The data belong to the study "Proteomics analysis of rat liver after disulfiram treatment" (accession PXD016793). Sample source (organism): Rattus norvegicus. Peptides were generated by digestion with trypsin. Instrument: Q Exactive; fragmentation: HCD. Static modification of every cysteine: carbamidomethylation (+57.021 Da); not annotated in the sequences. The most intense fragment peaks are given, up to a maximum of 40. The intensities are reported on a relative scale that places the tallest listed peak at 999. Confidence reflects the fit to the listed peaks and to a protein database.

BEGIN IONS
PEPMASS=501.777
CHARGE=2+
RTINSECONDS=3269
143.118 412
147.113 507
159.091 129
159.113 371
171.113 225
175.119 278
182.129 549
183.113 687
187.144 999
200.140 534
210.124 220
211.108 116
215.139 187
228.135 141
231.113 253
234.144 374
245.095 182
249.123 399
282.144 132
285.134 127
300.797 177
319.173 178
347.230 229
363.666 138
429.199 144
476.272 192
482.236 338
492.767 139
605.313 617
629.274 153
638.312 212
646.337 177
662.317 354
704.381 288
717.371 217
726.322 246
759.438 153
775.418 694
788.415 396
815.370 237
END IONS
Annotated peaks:
| m/z | ion |
|---|---|
| 147.113 | y1 |
| 200.140 | a2 |
| 210.124 | b2-H2O |
| 211.108 | b2-NH3 |
| 228.135 | b2 |
| 234.144 | y2 |
| 282.144 | b3-NH3 |
| 347.230 | y3 |
| 429.199 | internal-AVEE |
| 476.272 | y4 |
| 492.767 | prec-H2O(2+) |
| 605.313 | y5 |
| 638.312 | b6-H2O |
| 704.381 | y6 |
| 775.418 | y7 |
Top hit: QVAVEELSK 99%
PTMs: none
Formula: C43H75N11O16
Theoretical neutral mass: 1001.5393 Da
Intensity explained: 38%
Observed mass: 1001.539 Da
Probable second peptide in the scan: EFPM[Oxidation]YSGR, charge 2, m/z 501.72; its peaks: y1 175.119, y3 319.173, y4 482.236, y5 629.274, y6 726.322